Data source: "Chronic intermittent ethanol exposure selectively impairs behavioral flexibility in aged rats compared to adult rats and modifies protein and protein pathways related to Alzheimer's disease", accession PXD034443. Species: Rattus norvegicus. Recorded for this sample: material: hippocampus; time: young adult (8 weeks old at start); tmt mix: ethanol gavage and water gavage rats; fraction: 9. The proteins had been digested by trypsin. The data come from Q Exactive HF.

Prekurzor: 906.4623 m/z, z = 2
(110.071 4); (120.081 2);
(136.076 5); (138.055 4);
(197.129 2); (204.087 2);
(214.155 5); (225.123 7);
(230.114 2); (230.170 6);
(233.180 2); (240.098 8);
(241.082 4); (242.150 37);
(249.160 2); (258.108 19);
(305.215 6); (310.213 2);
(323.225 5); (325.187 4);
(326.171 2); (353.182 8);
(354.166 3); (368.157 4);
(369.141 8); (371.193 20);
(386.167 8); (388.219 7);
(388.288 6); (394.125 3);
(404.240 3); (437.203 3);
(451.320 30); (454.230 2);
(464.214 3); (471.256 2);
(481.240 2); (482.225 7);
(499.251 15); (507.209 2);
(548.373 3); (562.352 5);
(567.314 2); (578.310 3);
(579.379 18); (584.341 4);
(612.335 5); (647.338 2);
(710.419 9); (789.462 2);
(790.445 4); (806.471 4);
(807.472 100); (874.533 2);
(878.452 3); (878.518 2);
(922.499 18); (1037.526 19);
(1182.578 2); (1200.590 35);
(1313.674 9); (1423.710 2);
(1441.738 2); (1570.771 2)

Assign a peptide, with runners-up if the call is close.
LQEQIYDDPMQK(tmtpro)
Match confidence: almost certain

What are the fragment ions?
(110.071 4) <none>; (120.081 2) <none>;
(136.076 5) <imm(Y)>; (138.055 4) <none>;
(197.129 2) <none>; (204.087 2) <none>;
(214.155 5) <a2>; (225.123 7) <b2-NH3>;
(230.114 2) <internal QE-CO>; (230.170 6) <none>;
(233.180 2) <none>; (240.098 8) <internal QE-H2O>;
(241.082 4) <none>; (242.150 37) <b2>;
(249.160 2) <none>; (258.108 19) <internal QE>;
(305.215 6) <intact tag>; (310.213 2) <none>;
(323.225 5) <none>; (325.187 4) <none>;
(326.171 2) <none>; (353.182 8) <b3-H2O>;
(354.166 3) <b3-NH3>; (368.157 4) <internal QEQ-H2O>;
(369.141 8) <none>; (371.193 20) <b3>;
(386.167 8) <internal QEQ>; (388.219 7) <none>;
(388.288 6) <none>; (394.125 3) <internal YDD>;
(404.240 3) <none>; (437.203 3) <none>;
(451.320 30) <y1>; (454.230 2) <none>;
(464.214 3) <none>; (471.256 2) <a4>;
(481.240 2) <b4-H2O>; (482.225 7) <b4-NH3>;
(499.251 15) <b4>; (507.209 2) <internal IYDD>;
(548.373 3) <none>; (562.352 5) <y2-NH3>;
(567.314 2) <none>; (578.310 3) <none>;
(579.379 18) <y2>; (584.341 4) <a5>;
(612.335 5) <b5>; (647.338 2) <none>;
(710.419 9) <y3>; (789.462 2) <y4-H2O>;
(790.445 4) <y4-NH3>; (806.471 4) <none>;
(807.472 100) <y4>; (874.533 2) <none>;
(878.452 3) <none>; (878.518 2) <none>;
(922.499 18) <y5>; (1037.526 19) <y6>;
(1182.578 2) <y7-H2O>; (1200.590 35) <y7>;
(1313.674 9) <y8>; (1423.710 2) <y9-H2O>;
(1441.738 2) <y9>; (1570.771 2) <y10>